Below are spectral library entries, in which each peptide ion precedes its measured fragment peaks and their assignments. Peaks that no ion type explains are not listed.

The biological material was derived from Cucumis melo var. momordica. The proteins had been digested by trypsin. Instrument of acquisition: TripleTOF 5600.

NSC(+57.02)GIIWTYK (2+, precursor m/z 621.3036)
<peaks>
(129.103 35) = y1-H2O
(136.075 83) = imm. Y
(147.114 18) = y1
(174.084 18) = a2
(202.080 24) = b2
(310.176 15) = y2
(362.111 15) = b3
(411.225 18) = y3
(597.299 27) = y4
(710.393 100) = y5
(823.464 15) = y6
(880.487 72) = y7
(1040.517 94) = y8
(1127.555 18) = y9
</peaks>
Match confidence: near certain

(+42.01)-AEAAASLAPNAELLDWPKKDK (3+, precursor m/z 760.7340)
<peaks>
(102.055 10) = imm. E
(114.057 8) = b1
(129.102 8) = y1-H2O
(243.098 43) = b2
(262.139 6) = y2
(272.159 9) = int ASL
(283.141 4) = int APN
(286.139 6) = a3
(314.136 100) = b3
(385.174 48) = b4
(390.237 3) = y3
(412.185 5) = int PNAE
(456.209 23) = b5
(525.231 17) = b6-H2O
(543.245 4) = b6
(615.385 20) = y5
(638.325 7) = b7-H2O
(727.368 4) = b8
(783.447 6) = y6-H2O
(801.461 34) = y6
(824.416 5) = b9
(916.497 8) = y7
(1029.571 6) = y8
(1142.664 11) = y9
(1271.705 7) = y10
(1342.736 7) = y11
(1535.829 7) = y13-H2O
(1553.834 54) = y13
(1624.880 30) = y14
(1737.955 9) = y15
(1824.988 23) = y16
(1896.025 21) = y17
(1967.061 9) = y18
(2038.093 3) = y19
</peaks>
Match confidence: near certain

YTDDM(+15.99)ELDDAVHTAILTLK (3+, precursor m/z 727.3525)
<peaks>
(110.070 13) = imm. H
(136.076 100) = imm. Y
(237.123 63) = a2
(265.120 36) = b2
(361.251 13) = y3
(362.137 13) = b3-H2O
(380.139 13) = b3
(474.324 18) = y4
(507.138 16) = int DDM(+15.99)E
(721.351 13) = precursor-H2O+++
(759.487 19) = y7
(843.456 18) = y15++
(896.551 40) = y8
(900.955 16) = y16++
(949.455 13) = y17-H2O++
(995.642 19) = y9
(1181.695 16) = y11
(1279.697 7) = y12-NH3
(1296.706 23) = y12
(1851.936 24) = y17-CH4SO
(1915.928 85) = y17
</peaks>
Match confidence: near certain

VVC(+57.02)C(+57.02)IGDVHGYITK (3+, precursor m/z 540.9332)
<peaks>
(129.102 24) = y1-H2O
(133.043 12) = imm. C(cam)
(136.076 17) = imm. Y
(147.113 10) = y1
(171.150 84) = a2
(199.143 10) = b2
(215.141 5) = int IT
(248.161 17) = y2
(293.074 6) = int C(+57.02)C(+57.02)-CO
(321.068 19) = int C(+57.02)C(+57.02)
(359.170 6) = b3
(434.151 13) = int C(+57.02)C(+57.02)I
(581.325 30) = y5
(631.819 11) = y11++
(703.319 6) = y12-NH3++
(718.388 10) = y6
(817.457 8) = y7
(932.483 12) = y8
(989.505 100) = y9
(1102.592 42) = y10
(1262.614 6) = y11
(1422.658 75) = y12
</peaks>
Match confidence: near certain